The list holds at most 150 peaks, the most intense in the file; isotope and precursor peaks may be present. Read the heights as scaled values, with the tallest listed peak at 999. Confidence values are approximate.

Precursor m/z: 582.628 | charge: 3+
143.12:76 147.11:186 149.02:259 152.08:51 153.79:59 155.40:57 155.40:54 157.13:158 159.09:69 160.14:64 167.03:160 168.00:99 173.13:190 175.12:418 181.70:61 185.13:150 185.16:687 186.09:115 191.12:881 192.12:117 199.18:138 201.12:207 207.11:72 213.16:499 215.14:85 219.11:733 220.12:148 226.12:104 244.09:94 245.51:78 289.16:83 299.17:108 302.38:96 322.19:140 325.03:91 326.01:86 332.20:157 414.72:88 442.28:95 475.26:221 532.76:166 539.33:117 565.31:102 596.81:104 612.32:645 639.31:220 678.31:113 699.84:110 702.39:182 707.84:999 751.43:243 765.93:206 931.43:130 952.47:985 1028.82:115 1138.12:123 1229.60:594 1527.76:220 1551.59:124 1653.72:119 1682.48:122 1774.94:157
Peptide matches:
1. AFIANFQDNLHSVNR [99%]
Calculated mass: 1744.8645 Da; Matched intensity: 42%; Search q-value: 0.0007; Source protein: Mediator of RNA polymerase II transcription subunit 27 (Med27, Q9DB40); Species: Mus musculus; Precursor neutral mass: 1744.862 Da; Residues whose order the peaks leave open: A1-F2, A4-N5, F6-L10, S12-V13
Assignments:
- y1+, 175.12
- y2+, 289.16
- y4+, 475.26
- y5+, 612.32
- y10+, 1229.60
- y12++, 707.84
- y13+, 1527.76
- b2+, 219.11
- b3+, 332.20
- y9-H2O++, 532.76
- a2+, 191.12
- internal-IAN, 299.17
- a2+ isotope, 192.12
- b2+ isotope, 220.12

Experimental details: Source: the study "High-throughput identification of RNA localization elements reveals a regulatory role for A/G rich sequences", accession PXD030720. The sample under study is from Mus musculus. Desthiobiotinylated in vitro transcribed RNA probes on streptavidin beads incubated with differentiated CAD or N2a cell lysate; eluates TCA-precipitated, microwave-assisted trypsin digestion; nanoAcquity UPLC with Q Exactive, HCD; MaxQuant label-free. Recorded for this sample: material: RNA pull-down eluate from differentiated neuronal cell lysate; extract: desthiobiotinylated RNA affinity purification. The proteins had been digested by trypsin. These spectra were measured on Q Exactive HF. These are deconvoluted peaks, so an ion of higher charge, the precursor included, can appear at its 1+ m/z.